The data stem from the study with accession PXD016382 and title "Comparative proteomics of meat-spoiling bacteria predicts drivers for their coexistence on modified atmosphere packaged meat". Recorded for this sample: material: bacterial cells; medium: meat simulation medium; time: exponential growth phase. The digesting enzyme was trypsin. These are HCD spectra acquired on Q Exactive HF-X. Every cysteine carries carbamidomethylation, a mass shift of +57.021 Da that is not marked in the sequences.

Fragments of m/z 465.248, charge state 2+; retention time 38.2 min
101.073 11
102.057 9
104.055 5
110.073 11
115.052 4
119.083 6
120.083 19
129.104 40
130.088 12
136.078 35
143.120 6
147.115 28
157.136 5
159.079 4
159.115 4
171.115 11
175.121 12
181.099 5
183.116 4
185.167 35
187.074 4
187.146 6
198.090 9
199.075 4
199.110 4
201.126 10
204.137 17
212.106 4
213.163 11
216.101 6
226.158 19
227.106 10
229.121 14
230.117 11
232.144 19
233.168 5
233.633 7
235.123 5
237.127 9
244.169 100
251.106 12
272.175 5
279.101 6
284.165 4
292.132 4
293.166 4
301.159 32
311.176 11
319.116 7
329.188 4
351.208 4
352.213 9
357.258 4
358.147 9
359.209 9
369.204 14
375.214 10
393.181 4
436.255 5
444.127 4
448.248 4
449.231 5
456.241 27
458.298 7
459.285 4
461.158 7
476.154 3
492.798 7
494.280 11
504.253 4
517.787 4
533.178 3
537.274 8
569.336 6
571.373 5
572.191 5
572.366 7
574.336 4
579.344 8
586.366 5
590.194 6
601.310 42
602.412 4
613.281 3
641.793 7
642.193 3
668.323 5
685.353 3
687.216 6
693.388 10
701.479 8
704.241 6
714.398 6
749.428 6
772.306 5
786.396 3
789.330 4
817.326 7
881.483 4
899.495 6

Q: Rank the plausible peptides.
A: QSIPEMPK - high, 98%

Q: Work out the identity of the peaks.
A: 101.073 [a1]; 102.057 [E immonium]; 104.055 [M immonium]; 129.104 [y1-H2O]; 130.088 [y1-NH3]; 147.115 [y1]; 198.090 [b2-H2O]; 199.075 [b2-NH3]; 216.101 [b2]; 226.158 [y2-H2O]; 244.169 [y2]; 301.159 [y5^2+]; 311.176 [b3-H2O]; 329.188 [b3]; 358.147 [internal PEM]; 375.214 [y3]; 456.241 [precursor-H2O^2+]; 504.253 [y4]; 537.274 [b5-H2O]; 601.310 [y5]; 668.323 [b6-H2O]; 714.398 [y6]

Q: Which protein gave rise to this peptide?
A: Aspartyl/glutamyl-tRNA(Asn/Gln) amidotransferase subunit B (gatB, A0AAW9JTS0, Carnobacterium maltaromaticum), residues 291 to 298.

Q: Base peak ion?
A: Peak m/z 244.169 -> y2: the last 2 residues (PK), charge 1+.